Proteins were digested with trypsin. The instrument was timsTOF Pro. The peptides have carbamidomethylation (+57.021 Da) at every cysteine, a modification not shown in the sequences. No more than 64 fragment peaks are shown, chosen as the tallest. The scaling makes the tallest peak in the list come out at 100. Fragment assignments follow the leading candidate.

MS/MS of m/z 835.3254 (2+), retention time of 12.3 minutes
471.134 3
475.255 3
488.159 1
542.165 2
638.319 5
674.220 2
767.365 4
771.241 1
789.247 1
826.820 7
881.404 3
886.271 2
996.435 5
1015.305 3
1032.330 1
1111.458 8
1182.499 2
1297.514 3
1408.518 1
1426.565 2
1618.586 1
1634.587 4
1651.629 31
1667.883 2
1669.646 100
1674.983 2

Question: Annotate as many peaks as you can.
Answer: y4 at 475.255; y5 at 638.319; y6 at 767.365; y7 at 881.404; y8 at 996.435; y9 at 1111.458; y10 at 1182.499; y11 at 1297.514; y12 at 1426.565; b4 at 488.159; b6 at 674.220; b7 at 789.247; b9 at 1032.330; b12 at 1408.518; b4-NH3 at 471.134; b5-NH3 at 542.165; b7-H2O at 771.241; b8-NH3 at 886.271; b9-NH3 at 1015.305; parent-NH3²⁺ at 826.820; parent at 1669.646

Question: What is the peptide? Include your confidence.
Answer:
  QDEDADDNEYNVSR: high, 99%

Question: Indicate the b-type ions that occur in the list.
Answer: b4, b6, b7, b9 and b12.